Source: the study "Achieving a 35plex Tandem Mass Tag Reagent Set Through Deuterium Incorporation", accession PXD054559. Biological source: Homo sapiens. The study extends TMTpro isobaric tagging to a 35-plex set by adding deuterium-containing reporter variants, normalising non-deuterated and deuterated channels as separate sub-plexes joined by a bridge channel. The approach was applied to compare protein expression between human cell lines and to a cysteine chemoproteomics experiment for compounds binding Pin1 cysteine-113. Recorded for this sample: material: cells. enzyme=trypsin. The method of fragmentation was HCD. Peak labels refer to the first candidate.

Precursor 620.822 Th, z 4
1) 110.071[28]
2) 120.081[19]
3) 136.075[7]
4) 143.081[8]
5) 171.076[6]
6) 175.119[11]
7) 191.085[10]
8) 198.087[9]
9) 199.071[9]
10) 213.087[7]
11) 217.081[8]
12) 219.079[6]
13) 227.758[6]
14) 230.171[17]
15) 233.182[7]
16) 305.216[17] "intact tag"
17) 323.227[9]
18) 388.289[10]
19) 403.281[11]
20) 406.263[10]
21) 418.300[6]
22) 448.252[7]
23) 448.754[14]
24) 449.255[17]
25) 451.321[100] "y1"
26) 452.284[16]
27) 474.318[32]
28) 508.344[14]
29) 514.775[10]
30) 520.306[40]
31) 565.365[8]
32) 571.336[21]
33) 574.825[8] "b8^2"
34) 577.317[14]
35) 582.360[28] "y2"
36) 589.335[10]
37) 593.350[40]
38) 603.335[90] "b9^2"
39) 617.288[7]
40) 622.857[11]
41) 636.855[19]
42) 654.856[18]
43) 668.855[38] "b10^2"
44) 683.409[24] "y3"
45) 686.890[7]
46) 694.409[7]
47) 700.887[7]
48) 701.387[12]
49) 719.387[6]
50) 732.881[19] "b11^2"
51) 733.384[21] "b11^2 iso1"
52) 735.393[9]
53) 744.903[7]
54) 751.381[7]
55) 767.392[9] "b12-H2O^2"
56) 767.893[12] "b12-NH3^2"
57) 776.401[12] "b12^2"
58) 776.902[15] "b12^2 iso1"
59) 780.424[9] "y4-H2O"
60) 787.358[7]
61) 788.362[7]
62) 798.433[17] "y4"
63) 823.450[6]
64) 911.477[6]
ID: [+304.2071]-GRPM[+15.9949]VISSGMQSMDTMK[+304.2071]
Chance of being right: 98%
PTMs: a TMTpro tag on the N-terminus, oxidation on M4 and a TMTpro tag on K17 | Elemental formula: C90[13C]14H180N24[15N]4O32S4 | Monoisotopic mass: 2479.2552 Da | Source protein: N-acetylneuraminate-9-phosphate synthase (NANS, Q9NR45) | Residues: 150-166 | Organism: Homo sapiens | Precursor neutral mass: 2479.259 Da | Stretches of unproven order: G1-S8